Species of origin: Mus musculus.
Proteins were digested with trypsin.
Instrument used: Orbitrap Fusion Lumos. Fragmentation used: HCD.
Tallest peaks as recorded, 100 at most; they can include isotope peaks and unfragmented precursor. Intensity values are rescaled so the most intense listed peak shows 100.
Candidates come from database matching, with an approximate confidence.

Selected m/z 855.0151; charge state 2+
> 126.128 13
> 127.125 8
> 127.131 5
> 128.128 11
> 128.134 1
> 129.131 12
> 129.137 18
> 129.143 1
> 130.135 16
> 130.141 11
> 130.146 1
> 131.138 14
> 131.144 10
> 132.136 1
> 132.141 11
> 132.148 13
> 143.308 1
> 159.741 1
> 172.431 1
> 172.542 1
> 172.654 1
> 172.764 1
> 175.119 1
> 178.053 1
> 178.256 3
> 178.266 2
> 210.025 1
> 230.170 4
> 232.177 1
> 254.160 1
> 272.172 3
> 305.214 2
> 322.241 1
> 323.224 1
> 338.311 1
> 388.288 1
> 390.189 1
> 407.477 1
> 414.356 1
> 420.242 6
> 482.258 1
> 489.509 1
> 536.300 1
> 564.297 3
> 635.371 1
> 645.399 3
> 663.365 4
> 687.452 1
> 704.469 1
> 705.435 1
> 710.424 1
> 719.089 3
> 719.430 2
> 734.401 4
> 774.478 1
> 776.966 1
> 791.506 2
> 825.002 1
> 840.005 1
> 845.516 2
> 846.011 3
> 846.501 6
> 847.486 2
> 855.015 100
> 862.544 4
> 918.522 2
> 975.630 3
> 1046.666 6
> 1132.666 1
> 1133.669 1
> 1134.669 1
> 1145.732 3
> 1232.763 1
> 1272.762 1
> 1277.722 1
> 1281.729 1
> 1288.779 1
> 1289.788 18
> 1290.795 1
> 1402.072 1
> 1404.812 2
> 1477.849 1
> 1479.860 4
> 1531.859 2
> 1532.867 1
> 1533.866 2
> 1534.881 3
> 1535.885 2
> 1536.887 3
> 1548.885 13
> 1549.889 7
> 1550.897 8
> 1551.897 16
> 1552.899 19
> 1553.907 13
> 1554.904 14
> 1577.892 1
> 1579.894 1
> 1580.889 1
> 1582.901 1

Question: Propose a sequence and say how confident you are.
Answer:
1) [TMTpro]-DGSVAIASK[TMTpro]PR (confidence 99%)

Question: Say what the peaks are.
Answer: 126.128 -> reporter; 127.125 -> reporter; 127.131 -> reporter; 128.128 -> reporter; 128.134 -> reporter; 129.131 -> reporter; 129.137 -> reporter; 129.143 -> reporter; 130.135 -> reporter; 130.141 -> reporter; 130.146 -> reporter; 131.138 -> reporter; 131.144 -> reporter; 132.136 -> reporter; 132.141 -> reporter; 132.148 -> reporter; 175.119 -> y1; 254.160 -> y2-18; 272.172 -> y2; 305.214 -> tag ion; 420.242 -> b1; 536.300 -> a3; 564.297 -> b3; 635.371 -> a4; 645.399 -> y10^2+; 663.365 -> b4; 687.452 -> y3-17; 704.469 -> y3; 710.424 -> b9-18^2+; 719.430 -> b9^2+; 734.401 -> b5; 774.478 -> y4-17; 791.506 -> y4; 845.516 -> y5-17; 846.011 -> precursor-18^2+; 846.501 -> precursor-17^2+; 847.486 -> b6; 855.015 -> precursor^2+; 862.544 -> y5; 918.522 -> b7; 975.630 -> y6; 1046.666 -> y7; 1145.732 -> y8; 1232.763 -> y9; 1272.762 -> y10-17; 1289.788 -> y10; 1290.795 -> y10 iso1